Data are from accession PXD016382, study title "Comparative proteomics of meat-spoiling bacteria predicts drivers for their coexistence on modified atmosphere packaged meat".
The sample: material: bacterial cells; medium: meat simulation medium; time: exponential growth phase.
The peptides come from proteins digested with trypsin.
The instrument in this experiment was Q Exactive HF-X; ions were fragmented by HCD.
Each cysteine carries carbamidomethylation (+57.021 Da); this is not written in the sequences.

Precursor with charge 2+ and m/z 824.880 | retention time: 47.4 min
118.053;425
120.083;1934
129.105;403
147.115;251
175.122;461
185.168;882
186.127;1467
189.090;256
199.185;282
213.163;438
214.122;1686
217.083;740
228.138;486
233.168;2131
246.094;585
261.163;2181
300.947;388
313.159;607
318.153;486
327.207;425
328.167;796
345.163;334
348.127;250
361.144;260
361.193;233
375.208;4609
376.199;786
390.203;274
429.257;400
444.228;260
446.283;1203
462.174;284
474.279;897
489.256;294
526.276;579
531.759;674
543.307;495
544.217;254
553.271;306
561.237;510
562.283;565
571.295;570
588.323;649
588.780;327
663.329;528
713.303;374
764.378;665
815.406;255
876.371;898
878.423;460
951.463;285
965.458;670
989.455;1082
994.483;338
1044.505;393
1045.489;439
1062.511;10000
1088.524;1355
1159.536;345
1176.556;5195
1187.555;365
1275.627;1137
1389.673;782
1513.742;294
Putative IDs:
1) SEMNVVIYCYNEK (high, 90%)
Modified residues: only the fixed ones; Elemental formula: C71H109N17O24S2; Calculated monoisotopic mass: 1647.7273 Da; Intensity explained: 12%; Bonds covered: 10 of 12; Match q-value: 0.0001
Matched peaks:
m/z 147.115: y1
m/z 390.203: y3
m/z 553.271: y4
m/z 713.303: y5
m/z 876.371: y6
m/z 989.455: y7
m/z 1088.524: y8
m/z 217.083: b2
m/z 348.127: b3
m/z 462.174: b4
m/z 561.237: b5
m/z 129.105: y1-H2O
m/z 544.217: b5-NH3
m/z 189.090: a2
Probable second peptide in the scan: FLNVNPSNTTWSNR/2 at m/z 825.42, with y1 175.122, b2 261.163, b3 375.208, y3 376.199, b4 474.279, y4 562.283, b5 588.323, y5 663.329, y6 764.378, y7 878.423, y8 965.458, y9 1062.511, y10 1176.556, y11 1275.627, y12 1389.673